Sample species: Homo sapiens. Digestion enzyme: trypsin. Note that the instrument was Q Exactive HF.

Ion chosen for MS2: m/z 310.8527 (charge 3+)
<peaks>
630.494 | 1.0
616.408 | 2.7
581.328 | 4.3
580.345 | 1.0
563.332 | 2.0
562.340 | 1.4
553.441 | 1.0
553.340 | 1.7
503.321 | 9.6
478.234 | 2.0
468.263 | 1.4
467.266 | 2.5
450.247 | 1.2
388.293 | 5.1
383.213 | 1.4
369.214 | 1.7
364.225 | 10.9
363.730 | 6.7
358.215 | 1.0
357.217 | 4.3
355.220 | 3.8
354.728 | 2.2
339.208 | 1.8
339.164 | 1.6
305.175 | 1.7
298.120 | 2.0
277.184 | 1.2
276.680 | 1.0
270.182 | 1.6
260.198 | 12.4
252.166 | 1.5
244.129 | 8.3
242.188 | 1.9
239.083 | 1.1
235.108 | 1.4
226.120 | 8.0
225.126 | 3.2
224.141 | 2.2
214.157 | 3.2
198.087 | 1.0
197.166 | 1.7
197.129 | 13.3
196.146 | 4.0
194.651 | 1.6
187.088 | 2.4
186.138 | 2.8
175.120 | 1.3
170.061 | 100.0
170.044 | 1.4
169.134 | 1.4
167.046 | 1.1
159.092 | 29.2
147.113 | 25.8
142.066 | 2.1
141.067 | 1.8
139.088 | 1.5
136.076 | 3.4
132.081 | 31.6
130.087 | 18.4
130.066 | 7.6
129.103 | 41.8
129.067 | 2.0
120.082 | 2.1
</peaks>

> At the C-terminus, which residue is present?
Lysine, symbol K.

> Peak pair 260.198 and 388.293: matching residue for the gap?
Measured gap 128.095 versus residue mass 128.095: a match to lysine (K).

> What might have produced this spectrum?
WQLDKIK (confident)

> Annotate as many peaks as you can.
129.103 y1-H2O+; 130.087 y1-NH3+; 147.113 y1+; 159.092 imm. W; 186.138 y3-NH3++; 194.651 y3++; 242.188 y2-H2O+; 252.166 y4++; 260.198 y2+; 298.120 b2-NH3+; 305.175 precursor-NH3+++; 357.217 internal LDK; 363.730 y6-H2O++; 364.225 y6-NH3++; 388.293 y3+; 503.321 y4+; 616.408 y5+